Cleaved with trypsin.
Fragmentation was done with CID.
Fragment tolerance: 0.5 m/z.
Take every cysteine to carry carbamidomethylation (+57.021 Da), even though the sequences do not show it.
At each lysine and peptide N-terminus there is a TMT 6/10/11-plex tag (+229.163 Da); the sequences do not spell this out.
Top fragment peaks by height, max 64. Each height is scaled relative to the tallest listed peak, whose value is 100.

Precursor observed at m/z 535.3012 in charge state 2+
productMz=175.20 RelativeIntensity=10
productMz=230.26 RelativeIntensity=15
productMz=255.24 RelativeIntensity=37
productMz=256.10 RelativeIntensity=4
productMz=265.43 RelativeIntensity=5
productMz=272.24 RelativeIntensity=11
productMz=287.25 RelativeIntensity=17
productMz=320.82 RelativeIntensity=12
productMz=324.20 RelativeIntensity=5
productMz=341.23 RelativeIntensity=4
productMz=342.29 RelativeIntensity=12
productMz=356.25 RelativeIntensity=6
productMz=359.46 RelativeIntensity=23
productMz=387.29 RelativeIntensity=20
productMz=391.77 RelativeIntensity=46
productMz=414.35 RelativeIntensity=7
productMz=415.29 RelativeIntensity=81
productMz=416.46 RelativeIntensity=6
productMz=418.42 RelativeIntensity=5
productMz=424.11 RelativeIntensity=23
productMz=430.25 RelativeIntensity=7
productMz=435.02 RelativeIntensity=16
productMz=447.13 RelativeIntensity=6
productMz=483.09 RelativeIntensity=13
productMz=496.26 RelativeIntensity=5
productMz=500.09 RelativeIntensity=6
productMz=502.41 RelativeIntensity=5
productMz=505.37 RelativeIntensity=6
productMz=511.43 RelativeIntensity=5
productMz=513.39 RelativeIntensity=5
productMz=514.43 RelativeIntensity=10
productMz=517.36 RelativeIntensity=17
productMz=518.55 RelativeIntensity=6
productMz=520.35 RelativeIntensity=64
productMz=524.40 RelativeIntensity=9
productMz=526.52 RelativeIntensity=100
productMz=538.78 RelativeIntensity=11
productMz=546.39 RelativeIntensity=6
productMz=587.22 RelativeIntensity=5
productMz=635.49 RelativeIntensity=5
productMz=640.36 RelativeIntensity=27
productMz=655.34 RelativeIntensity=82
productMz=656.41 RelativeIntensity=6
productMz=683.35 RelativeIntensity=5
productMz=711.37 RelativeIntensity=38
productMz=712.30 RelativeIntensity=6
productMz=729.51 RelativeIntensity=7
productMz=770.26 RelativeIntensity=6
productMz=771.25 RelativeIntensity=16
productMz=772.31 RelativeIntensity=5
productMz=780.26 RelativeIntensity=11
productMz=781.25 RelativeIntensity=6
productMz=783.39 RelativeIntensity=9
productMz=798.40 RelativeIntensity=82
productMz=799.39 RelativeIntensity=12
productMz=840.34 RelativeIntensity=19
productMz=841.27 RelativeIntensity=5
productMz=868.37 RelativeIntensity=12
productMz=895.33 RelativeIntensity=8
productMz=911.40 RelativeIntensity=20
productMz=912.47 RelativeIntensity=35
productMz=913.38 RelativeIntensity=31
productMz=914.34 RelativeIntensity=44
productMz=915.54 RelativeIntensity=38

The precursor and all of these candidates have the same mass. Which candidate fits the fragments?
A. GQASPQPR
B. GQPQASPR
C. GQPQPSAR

Choice B, GQPQASPR. Match counts for b and y ions: 9 for A, 13 for B and 9 for C.

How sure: firm
Peak labels: 526.52 is prec-H2O(2+), 798.40 is b6, 655.34 is y6, 415.29 is b2, 711.37 is b5, 640.36 is b4, 387.29 is a2, 287.25 is b1, 799.39 is b6 isotope, 272.24 is y2, 175.20 is y1, 783.39 is y7, 895.33 is b7, 430.25 is y4, 712.30 is b5 isotope, 416.46 is b2 isotope, 656.41 is y6 isotope, 683.35 is a5, 341.23 is y3-H2O